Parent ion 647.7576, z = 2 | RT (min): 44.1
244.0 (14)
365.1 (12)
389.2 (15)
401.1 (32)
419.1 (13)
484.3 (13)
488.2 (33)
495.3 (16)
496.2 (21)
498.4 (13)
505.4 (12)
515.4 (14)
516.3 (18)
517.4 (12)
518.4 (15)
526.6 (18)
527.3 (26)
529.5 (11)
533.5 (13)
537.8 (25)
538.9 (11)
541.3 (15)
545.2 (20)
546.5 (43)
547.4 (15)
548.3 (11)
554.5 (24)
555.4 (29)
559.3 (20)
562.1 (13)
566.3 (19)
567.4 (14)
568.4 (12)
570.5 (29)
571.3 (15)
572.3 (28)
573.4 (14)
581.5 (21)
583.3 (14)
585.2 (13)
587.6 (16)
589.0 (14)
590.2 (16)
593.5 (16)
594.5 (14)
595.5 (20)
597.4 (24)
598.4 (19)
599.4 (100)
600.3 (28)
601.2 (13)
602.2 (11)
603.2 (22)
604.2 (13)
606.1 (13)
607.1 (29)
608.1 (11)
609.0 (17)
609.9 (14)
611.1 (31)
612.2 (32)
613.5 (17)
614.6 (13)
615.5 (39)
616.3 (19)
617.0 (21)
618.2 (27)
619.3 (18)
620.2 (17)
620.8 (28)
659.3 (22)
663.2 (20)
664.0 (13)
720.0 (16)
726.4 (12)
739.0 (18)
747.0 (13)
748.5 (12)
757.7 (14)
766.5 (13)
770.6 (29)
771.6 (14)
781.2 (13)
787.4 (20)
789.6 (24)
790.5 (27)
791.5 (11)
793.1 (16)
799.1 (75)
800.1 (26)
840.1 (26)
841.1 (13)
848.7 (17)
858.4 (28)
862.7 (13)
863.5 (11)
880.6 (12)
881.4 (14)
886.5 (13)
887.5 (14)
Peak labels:
  365.1 y3
  496.2 y4
  659.3 y5
  787.4 y6
  858.4 y7
  799.1 b7
  419.1 b4-H2O
  800.1 b7 isotope
Putative peptide: DSSM[Oxidation]AQYMMSK (99%)
Mods: oxidation on M4; Elemental formula: C51H83N13O20S3; Theoretical neutral mass: 1293.5039 Da; Precursor error: -2.5 ppm; Share of listed intensity explained: 11%; Neutral mass: 1293.501 Da

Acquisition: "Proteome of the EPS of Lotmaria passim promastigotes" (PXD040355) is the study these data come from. Sample details: organism: Lotmaria passim; material: extracellular polymeric substances with extracellular vesicles from promastigotes; time: late-log phase; extract: 100,000 x g ultracentrifugation pellet, in-gel trypsin digest. Proteolysis: trypsin. The instrument in this experiment was LTQ Orbitrap Velos; ions were fragmented by CID. Fragment masses are of low resolution, good to about 0.5 m/z.